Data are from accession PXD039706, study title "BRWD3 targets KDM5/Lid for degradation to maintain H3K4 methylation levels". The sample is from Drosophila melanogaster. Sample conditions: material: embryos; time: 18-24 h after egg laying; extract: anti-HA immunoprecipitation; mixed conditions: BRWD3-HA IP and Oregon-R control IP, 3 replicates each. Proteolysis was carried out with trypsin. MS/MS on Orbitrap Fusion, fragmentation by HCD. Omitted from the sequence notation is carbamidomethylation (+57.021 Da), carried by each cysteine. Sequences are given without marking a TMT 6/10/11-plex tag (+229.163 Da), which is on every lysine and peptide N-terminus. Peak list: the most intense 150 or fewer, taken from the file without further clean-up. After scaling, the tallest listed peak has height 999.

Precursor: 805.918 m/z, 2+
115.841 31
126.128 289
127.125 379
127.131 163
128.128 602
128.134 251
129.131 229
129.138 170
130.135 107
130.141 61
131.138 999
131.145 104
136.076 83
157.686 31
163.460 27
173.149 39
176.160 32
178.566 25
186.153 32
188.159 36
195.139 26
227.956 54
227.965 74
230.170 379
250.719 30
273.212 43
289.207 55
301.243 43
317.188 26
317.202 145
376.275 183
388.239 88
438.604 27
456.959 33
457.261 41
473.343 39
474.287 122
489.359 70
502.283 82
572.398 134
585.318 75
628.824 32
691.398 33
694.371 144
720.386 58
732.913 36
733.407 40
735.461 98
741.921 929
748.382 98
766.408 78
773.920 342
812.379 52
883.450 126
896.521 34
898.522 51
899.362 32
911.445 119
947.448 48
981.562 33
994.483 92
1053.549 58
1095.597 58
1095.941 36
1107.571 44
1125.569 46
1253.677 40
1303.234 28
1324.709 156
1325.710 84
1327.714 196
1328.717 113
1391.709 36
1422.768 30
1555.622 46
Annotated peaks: 376.275: y1 +K, 489.359: y2 +I, 317.202: b1 +S, 388.239: b2 +A, 502.283: b3 +N, 812.379: b5 +M(ox)Y, 572.398: y3-CH4SO, 735.461: y4-CH4SO, 898.522: y5-CH4SO, 585.318: b4-CH4SO, 748.382: b5-CH4SO, 911.445: b6-CH4SO, 289.207: a1, 474.287: a3, 773.920: prec-CH4SO++, 136.076: Y immonium, 230.170: tag ion, 126.128: reporter, 127.125: reporter, 127.131: reporter, 128.128: reporter, 128.134: reporter, 129.131: reporter, 129.138: reporter, 130.135: reporter, 130.141: reporter, 131.138: reporter, 131.145: reporter
Possible identities:
1. SANM(ox)YYM(ox)IK [0.99]
PTMs: oxidation on M4 and oxidation on M7
Molecular formula: C66[13C]8H117N13[15N]2O20S2
Matched intensity: 62%
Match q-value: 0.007
Taxon: Drosophila melanogaster
Neutral mass: 1609.821 Da